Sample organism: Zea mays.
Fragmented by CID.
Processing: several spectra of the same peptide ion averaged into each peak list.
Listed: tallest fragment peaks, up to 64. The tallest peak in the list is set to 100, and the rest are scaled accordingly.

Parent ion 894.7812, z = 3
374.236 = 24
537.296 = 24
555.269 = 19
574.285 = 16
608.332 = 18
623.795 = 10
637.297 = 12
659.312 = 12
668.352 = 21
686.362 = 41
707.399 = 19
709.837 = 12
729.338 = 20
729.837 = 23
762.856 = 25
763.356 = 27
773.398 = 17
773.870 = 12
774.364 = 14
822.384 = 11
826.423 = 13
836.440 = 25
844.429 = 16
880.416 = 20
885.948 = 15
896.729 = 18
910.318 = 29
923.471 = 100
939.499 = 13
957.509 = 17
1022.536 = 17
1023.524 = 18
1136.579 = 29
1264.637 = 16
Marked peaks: {"374.236": "y4", "537.296": "y5", "555.269": "b6-H2O", "608.332": "y6", "668.352": "b7-H2O", "686.362": "b7", "707.399": "y7", "773.398": "b8", "826.423": "b9-H2O", "836.440": "y8", "844.429": "b9", "923.471": "y9", "939.499": "b10-H2O", "957.509": "b10", "1022.536": "y10", "1023.524": "y10 iso1", "1136.579": "y11", "1264.637": "y13"}
Candidates:
1. ISSVN[+0.9840]AISALC[+57.0215]EATGANVSEVAYAVGK (99%)
Formula: C114H188N30O42S
Calculated mass: 2681.3218 Da
Bond coverage: 13 of 26
Stretches of unproven order: I1-I7, C11-T14, G15-A16, A24-K27